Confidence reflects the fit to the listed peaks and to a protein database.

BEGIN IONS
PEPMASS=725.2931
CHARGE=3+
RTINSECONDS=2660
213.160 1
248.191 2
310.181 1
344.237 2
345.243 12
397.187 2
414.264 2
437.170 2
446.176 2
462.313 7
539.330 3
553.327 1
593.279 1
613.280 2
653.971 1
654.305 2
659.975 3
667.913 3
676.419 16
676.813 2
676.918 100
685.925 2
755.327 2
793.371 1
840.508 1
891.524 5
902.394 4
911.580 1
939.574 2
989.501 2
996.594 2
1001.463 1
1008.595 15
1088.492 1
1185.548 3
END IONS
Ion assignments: 310.181 y2+ | 446.176 b7-H3PO4++ | 593.279 y10++ | 613.280 b5-H3PO4+ | 755.327 y6+ | 902.394 y7+ | 1001.463 y8+ | 1088.492 y9+ | 1185.548 y10+
ID: ER(+6)DHS(ph)PT(ph)PSVFNSDEER(+6) (fairly confident, 90%)
Monoisotopic mass: 2172.8553 Da | Mass error: +1.0 ppm | Share of listed intensity explained: 9% | Bonds covered: 6 of 16 | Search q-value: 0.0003 | Organism: Homo sapiens | Order taken from the database: E1-T7, N12-E15, E16-R17

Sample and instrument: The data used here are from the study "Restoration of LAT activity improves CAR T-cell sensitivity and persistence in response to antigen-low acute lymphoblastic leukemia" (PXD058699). Species sampled: Homo sapiens. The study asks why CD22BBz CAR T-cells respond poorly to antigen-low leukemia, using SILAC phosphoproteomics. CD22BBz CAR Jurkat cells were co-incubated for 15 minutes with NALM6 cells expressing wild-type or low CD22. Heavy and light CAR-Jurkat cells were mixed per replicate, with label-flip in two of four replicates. The sample: strain: Jurkat (CD22BBz CAR clone) co-incubated with NALM6; material: cells; time: 15 min co-incubation; extract: phosphopeptides (TiO2 and Fe-NTA enrichment); fraction: high pH fraction 5. The proteins had been digested by trypsin. Acquisition details: instrument Q Exactive HF-X, fragmentation HCD.